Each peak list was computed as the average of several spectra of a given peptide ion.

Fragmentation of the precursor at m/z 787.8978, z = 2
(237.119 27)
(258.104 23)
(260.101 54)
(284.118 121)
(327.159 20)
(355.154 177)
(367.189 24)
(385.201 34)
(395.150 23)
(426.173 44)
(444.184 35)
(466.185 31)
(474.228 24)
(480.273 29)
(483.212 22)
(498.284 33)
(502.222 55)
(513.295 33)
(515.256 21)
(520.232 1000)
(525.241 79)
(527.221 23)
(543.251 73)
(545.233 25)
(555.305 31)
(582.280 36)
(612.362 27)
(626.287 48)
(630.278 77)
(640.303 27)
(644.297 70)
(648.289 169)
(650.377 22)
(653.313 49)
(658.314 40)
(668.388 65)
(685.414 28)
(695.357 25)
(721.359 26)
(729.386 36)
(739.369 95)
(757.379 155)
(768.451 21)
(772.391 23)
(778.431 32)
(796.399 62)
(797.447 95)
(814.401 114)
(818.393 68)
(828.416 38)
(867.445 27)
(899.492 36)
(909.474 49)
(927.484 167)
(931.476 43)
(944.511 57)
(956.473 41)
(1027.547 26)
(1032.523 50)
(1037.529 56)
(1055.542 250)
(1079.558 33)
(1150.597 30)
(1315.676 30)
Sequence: VC(cam)PSVTLGLQPGEAF (confidence 99%)
Mods: carbamidomethylation on C2
Intensity explained: 77%
What each peak is: 237.119 y2; 258.104 GEA internal; 260.101 b2; 284.118 PGE internal; 355.154 PGEA internal; 385.201 PSVT internal; 426.173 b4-H2O; 444.184 b4; 498.284 PSVTL internal; 502.222 y5-H2O; 515.256 a5; 520.232 y5; 525.241 b5-H2O; 543.251 b5; 555.305 PSVTLG internal; 626.287 b6-H2O; 630.278 y6-H2O; 644.297 b6; 648.289 y6; 729.386 a7; 739.369 b7-H2O; 757.379 b7; 796.399 b8-H2O; 814.401 b8; 818.393 y8; 899.492 a9; 909.474 b9-H2O; 927.484 b9; 931.476 y9; 1027.547 a10; 1032.523 y10; 1037.529 b10-H2O; 1055.542 b10; 1315.676 y13

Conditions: The biological material was derived from Zea mays. Tandem mass spectra were obtained by CID.